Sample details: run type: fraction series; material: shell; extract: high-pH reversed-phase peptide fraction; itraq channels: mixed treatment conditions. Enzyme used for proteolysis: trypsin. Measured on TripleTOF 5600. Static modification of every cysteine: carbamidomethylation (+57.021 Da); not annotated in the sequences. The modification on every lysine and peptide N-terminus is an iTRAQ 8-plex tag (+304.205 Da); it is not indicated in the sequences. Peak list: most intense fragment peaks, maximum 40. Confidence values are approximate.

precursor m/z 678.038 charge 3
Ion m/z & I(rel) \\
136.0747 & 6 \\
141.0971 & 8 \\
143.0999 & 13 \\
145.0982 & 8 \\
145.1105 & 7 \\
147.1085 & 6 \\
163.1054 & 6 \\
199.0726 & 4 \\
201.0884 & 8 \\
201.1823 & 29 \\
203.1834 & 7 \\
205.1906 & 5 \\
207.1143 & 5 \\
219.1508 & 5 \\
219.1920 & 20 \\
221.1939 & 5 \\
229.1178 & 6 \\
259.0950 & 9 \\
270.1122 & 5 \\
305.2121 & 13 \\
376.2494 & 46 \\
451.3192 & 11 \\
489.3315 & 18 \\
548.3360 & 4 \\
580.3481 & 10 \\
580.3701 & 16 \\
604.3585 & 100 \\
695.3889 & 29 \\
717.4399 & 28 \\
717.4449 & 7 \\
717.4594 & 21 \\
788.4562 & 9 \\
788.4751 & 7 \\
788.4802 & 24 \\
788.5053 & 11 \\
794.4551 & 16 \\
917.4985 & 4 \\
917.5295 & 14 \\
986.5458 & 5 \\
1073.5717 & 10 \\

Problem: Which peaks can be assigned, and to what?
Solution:
y2: 580.3701
y3: 695.3889
y4: 794.4551
b1: 376.2494
b2: 489.3315
b3: 604.3585
b4: 717.4449
b5: 788.4802
b6: 917.5295
b7-H2O: 986.5458
b8-H2O: 1073.5717
internal AE: 201.0884
internal ID: 229.1178
internal DK: 548.3360
tag ion: 305.2121

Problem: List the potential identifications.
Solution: AIDLAESSFVDKE [near certain]

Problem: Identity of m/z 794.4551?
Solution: It is y4 at m/z 794.4551: the last 4 residues (VDKE), charge 1+.

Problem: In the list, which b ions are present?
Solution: b1, b2, b3, b4, b5 and b6.